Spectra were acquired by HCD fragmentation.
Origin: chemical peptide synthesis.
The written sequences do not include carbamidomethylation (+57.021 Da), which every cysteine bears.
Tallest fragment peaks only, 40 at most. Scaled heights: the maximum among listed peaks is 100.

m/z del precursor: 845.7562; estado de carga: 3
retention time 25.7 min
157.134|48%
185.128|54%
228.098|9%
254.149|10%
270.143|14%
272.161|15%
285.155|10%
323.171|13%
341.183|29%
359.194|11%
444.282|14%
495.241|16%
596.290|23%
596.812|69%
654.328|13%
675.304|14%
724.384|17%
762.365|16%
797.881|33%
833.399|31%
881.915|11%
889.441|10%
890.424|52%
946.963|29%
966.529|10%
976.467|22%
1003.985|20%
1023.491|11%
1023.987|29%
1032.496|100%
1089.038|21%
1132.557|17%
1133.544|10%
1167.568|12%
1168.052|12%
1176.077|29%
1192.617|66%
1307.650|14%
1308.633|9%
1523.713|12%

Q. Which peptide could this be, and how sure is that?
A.
1. LASSLGNLNAATDDPENKKTSSSSK: 0.99

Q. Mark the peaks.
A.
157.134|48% a2
185.128|54% b2
228.098|9% unassigned
254.149|10% b3-H2O
270.143|14% unassigned
272.161|15% b3
285.155|10% internal LGN
323.171|13% unassigned
341.183|29% b4-H2O
359.194|11% b4
444.282|14% unassigned
495.241|16% y5
596.290|23% y6
596.812|69% y11++
654.328|13% y12++
675.304|14% unassigned
724.384|17% y7
762.365|16% y14++
797.881|33% y15++
833.399|31% y16++
881.915|11% y17-NH3++
889.441|10% unassigned
890.424|52% y17++
946.963|29% y18++
966.529|10% y9
976.467|22% unassigned
1003.985|20% y19++
1023.491|11% y20-H2O++
1023.987|29% y20-NH3++
1032.496|100% y20++
1089.038|21% y21++
1132.557|17% y22++
1133.544|10% unassigned
1167.568|12% unassigned
1168.052|12% unassigned
1176.077|29% y23++
1192.617|66% y11
1307.650|14% y12
1308.633|9% unassigned
1523.713|12% y14

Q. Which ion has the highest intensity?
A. That peak, m/z 1032.496, is y20++: the last 20 residues (GNLNAATDDPENKKTSSSSK), charge 2+.